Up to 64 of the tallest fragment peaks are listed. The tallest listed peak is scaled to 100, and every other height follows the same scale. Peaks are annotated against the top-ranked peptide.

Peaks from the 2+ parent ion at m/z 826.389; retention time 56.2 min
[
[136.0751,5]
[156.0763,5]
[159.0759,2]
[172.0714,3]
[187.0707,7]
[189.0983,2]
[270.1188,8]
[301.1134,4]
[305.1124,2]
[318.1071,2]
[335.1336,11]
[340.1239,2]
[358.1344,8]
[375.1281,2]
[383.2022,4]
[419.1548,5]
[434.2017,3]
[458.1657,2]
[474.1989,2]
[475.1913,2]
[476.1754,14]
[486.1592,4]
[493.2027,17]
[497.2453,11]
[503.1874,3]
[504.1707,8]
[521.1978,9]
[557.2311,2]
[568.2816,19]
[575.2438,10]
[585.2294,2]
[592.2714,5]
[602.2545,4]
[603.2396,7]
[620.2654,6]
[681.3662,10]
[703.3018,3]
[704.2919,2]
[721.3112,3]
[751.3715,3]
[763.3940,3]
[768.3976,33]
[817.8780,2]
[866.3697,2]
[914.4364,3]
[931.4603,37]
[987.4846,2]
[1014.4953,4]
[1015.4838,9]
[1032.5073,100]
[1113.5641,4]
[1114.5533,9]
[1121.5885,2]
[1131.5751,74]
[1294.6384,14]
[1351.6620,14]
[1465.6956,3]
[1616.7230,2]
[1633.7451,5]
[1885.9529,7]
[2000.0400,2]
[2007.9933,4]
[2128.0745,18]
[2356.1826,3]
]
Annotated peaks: 1032.5073 is y9, 1131.5751 is y10, 931.4603 is y8, 768.3976 is y7, 568.2816 is y5, 493.2027 is a5, 1294.6384 is y11, 1351.6620 is y12, 335.1336 is int(NGY), 497.2453 is y4, 681.3662 is y6, 1015.4838 is y9-NH3, 521.1978 is b5, 1114.5533 is y10-NH3, 358.1344 is b4, 504.1707 is b5-NH3, 270.1188 is y2, 187.0707 is b2, 603.2396 is b6-NH3, 620.2654 is b6, 156.0763 is y1, 592.2714 is a6, 136.0751 is imm. Y, 383.2022 is y3, 602.2545 is b6-H2O, 301.1134 is b3, 1113.5641 is y10-H2O, 1014.4953 is y9-H2O, 751.3715 is y7-NH3, 434.2017 is int(NGYV), 914.4364 is y8-NH3, 703.3018 is b7-H2O, 721.3112 is b7, 172.0714 is int(NG), 503.1874 is b5-H2O, 1465.6956 is y13, 866.3697 is b8-H2O, 159.0759 is a2, 817.8780 is precursor-NH3(2+), 340.1239 is b4-H2O, 704.2919 is b7-NH3
Suggested sequence: GENGYVTYSIANLNH, probability 0.99
Mods: none
Monoisotopic mass: 1650.7638 Da
Intensity explained: 83%
Bond coverage: 13 of 14
Neutral mass: 1650.763 Da

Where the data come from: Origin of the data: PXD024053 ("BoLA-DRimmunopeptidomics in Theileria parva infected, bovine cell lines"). Sample: Bos taurus. The peptides were measured without protease digestion.